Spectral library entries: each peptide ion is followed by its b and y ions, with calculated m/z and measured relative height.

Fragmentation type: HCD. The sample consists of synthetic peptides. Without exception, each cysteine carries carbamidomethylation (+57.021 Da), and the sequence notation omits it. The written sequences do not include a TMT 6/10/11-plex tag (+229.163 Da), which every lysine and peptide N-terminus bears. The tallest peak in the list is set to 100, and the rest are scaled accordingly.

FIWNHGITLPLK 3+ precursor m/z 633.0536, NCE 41
Mz 293.71 Int 4 y3++
Mz 376.28 Int 47 y1
Mz 377.24 Int 16 b1
Mz 464.26 Int 29 b5++
Mz 489.36 Int 17 y2
Mz 490.32 Int 30 b2
Mz 492.77 Int 59 b6++
Mz 549.31 Int 4 b7++
Mz 586.41 Int 100 y3
Mz 599.83 Int 1 b8++
Mz 676.40 Int 24 b3
Mz 699.50 Int 13 y4
Mz 790.44 Int 80 b4
Mz 800.54 Int 13 y5
Mz 913.63 Int 2 y6
Mz 927.50 Int 3 b5
Mz 970.65 Int 4 y7
Mz 984.53 Int 3 b6

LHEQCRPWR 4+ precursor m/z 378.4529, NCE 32
Mz 175.12 Int 35 y1
Mz 229.63 Int 7 y3++
Mz 240.66 Int 28 b2++
Mz 305.18 Int 8 b3++
Mz 307.68 Int 8 y4++
Mz 343.25 Int 100 b1
Mz 351.85 Int 3 b6+++
Mz 361.20 Int 13 y2
Mz 369.21 Int 9 b4++
Mz 387.70 Int 24 y5++
Mz 390.19 Int 17 y8+++
Mz 446.23 Int 2 b8+++
Mz 449.23 Int 4 b5++
Mz 451.72 Int 43 y6++
Mz 458.25 Int 58 y3
Mz 480.31 Int 34 b2
Mz 516.25 Int 81 y7++
Mz 584.78 Int 11 y8++
Mz 609.36 Int 7 b3
Mz 737.41 Int 2 b4

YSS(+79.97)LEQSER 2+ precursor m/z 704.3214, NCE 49
Mz 175.12 Int 100 y1
Mz 304.16 Int 14 y2
Mz 391.19 Int 10 y3
Mz 393.23 Int 40 b1
Mz 480.27 Int 15 b2
Mz 519.25 Int 18 y4
Mz 648.29 Int 3 y5
Mz 761.38 Int 4 y6